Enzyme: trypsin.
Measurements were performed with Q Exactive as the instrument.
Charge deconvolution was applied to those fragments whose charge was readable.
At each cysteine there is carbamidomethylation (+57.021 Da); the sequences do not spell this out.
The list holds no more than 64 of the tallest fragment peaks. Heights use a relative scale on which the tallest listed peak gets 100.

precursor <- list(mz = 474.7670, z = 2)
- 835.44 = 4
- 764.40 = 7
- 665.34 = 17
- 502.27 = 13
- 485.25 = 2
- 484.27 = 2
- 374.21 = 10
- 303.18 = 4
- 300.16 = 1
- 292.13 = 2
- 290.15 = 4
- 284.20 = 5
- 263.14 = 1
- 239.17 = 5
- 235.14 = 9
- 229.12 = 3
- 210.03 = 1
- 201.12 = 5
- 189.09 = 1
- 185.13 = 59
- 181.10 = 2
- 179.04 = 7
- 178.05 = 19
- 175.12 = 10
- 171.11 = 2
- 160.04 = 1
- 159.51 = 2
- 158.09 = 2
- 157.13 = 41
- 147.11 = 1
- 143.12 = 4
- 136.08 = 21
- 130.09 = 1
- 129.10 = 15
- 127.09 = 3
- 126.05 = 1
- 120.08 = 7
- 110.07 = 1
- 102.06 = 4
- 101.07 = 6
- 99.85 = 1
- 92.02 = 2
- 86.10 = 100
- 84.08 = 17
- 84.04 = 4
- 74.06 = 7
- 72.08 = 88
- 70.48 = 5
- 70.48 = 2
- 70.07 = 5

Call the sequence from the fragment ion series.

The neutral mass calculated from the precursor m/z 474.7670 and charge 2+ is 947.519 Da.

The y series goes from the C-terminus, and its starting value is water plus a proton (19.018):
y1 175.12: +156.10 = R
y ion 303.18: +128.06 = a gap that may be Q, or A + G (this step gives no order)
y ion 374.21: +71.03 = A
y ion 502.27: +128.06 = Q
y ion 665.34: +163.07 = Y
y ion 764.40: +99.06 = V
y ion 835.44: +71.04 = A
Mass difference, last y ion to MH+: 113.09 = L/I

From the N-terminus, the b series, with one proton (1.007) as its origin:
b2 185.13: +184.12 = a gap that may be A + L/I (this step gives no order)
b3 284.20: +99.07 = V

What the steps support is LAVYQA[128.06 Da]R; they leave the rest open. Read L as L or I.

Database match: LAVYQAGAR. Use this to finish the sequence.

- GA: calculated 128.059, observed 128.06
The whole peptide comes to 947.519 Da, against 947.519 measured.

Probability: 99%
Marked peaks: {"86.10": "imm. L/I", "72.08": "imm. V", "185.13": "b2", "157.13": "a2", "136.08": "imm. Y", "665.34": "y6", "502.27": "y5", "374.21": "y4", "175.12": "y1", "235.14": "internal VY-28", "764.40": "y7", "101.07": "imm. Q", "284.20": "b3", "84.04": "imm. Q-17", "303.18": "y3", "835.44": "y8", "143.12": "internal AV-28", "485.25": "y5-17", "171.11": "internal AV", "292.13": "internal YQ", "158.09": "y1-17", "263.14": "internal VY"}